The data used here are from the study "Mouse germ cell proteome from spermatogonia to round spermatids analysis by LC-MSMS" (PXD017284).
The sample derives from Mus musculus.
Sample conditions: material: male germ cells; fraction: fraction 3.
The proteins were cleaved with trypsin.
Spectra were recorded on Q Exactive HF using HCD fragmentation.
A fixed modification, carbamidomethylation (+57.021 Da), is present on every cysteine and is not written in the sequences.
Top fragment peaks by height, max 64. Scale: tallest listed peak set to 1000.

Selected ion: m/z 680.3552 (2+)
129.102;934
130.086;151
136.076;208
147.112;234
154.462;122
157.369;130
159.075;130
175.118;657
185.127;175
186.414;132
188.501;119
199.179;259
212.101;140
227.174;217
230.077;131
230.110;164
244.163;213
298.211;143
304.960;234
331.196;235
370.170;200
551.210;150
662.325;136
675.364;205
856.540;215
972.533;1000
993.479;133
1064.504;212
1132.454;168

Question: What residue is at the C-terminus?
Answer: Lysine, K.

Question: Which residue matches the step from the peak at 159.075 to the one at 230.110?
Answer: A gap of 71.035 fits alanine (A), residue mass 71.037.

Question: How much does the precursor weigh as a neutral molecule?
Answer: Computed: 1358.696 Da. Method: (m/z − 1.00728) × 2.

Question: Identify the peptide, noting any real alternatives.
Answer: ASAGTPSLSTGVSPK
Estimated confidence: very strong

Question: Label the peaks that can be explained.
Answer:
m/z 147.112: y1
m/z 244.163: y2
m/z 331.196: y3
m/z 675.364: y7
m/z 972.533: y10
m/z 159.075: b2
m/z 230.110: b3
m/z 129.102: y1-18
m/z 130.086: y1-17
m/z 212.101: b3-18
m/z 370.170: b5-18